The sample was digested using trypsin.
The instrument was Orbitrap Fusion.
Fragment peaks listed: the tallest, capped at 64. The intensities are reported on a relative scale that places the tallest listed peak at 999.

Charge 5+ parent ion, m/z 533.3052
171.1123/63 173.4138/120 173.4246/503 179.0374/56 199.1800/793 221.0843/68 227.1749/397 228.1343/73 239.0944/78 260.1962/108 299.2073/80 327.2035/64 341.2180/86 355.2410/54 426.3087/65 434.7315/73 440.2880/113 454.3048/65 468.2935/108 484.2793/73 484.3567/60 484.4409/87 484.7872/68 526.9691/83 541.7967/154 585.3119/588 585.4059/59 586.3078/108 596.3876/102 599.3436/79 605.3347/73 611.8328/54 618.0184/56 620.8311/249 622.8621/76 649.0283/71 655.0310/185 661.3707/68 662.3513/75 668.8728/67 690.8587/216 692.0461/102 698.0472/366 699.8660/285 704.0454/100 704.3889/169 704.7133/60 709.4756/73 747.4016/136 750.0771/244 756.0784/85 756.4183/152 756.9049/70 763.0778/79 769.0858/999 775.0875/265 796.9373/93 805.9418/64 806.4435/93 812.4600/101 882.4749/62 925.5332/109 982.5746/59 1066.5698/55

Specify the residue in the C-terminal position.
That is lysine (K).

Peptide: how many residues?
25 residues long.

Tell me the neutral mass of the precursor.
2661.490 Da, where the mass equals 5 times (m/z − 1.00728).

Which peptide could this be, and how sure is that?
LLIGGVEELKVLGTASDEELKAHLK
Match confidence: very strong

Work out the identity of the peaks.
171.1123: int IG | 199.1800: a2 | 227.1749: b2 | 228.1343: int IGG | 260.1962: y2 | 327.2035: int IGGV | 341.2180: int LIGG | 355.2410: y6++ | 426.3087: a5 | 454.3048: b5 | 468.2935: y4 | 484.2793: y8++ | 541.7967: y9++ | 585.3119: y10++ | 596.3876: y5 | 611.8328: y11-H2O++ | 618.0184: y17+++ | 620.8311: y11++ | 662.3513: y12-H2O++ | 690.8587: y13-H2O++ | 699.8660: y13++ | 704.0454: y19+++ | 709.4756: y6 | 747.4016: y14-H2O++ | 756.0784: b22+++ | 756.4183: y14++ | 775.0875: y22+++ | 796.9373: y15-H2O++ | 805.9418: y15++ | 806.4435: y15++ M+1

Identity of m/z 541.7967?
The signal at m/z 541.7967 is annotated y9++: the last 9 residues (DEELKAHLK), charge 2+.

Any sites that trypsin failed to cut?
No cut occurred after K10 and K21, so the count is 2.

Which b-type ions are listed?
b2, b5 and b22.

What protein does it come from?
Uroporphyrinogen decarboxylase (ABID13_002836, A0A3E2VSA2, Enterocloster citroniae), residues 270 to 294.